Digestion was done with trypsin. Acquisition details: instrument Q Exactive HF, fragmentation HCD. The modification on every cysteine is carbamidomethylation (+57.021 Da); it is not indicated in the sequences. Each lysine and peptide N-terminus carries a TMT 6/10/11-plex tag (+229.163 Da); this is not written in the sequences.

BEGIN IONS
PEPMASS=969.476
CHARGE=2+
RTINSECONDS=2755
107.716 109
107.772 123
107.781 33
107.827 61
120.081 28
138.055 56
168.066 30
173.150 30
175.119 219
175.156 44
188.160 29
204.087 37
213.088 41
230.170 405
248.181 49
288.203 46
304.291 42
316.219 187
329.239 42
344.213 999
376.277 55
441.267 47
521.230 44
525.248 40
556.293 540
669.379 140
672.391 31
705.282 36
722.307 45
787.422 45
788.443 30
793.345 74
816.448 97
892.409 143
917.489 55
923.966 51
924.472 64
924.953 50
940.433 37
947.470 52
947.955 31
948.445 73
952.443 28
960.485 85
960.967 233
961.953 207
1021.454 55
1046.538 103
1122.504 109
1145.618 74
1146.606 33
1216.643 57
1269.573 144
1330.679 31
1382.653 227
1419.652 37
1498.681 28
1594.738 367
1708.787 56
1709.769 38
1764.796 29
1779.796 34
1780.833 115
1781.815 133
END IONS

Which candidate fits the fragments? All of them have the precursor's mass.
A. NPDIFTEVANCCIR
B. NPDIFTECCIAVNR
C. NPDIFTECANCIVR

Which one? A, NPDIFTEVANCCIR. The number of matched b and y ions is 20 for A, 14 for B and 14 for C.

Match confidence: 0.99
Fragment annotation: b_1 at 344.21; b_3 at 556.29; cleaved tag at 230.17; y_13 at 1594.74; p-NH3^2+ at 960.97; y_11 at 1382.65; y_1 at 175.12; a_1 at 316.22; y_10 at 1269.57; y_7 at 892.41; b_4 at 669.38; y_9 at 1122.50; b_7 at 1046.54; b_5 at 816.45; y_6 at 793.35; b_8 at 1145.62; b_9 at 1216.64; b_6 at 917.49; y_8 at 1021.45; b_2 at 441.27; y_2 at 288.20; y_5 at 722.31; PD internal at 213.09; y_5-NH3 at 705.28; b_10 at 1330.68; imm. F at 120.08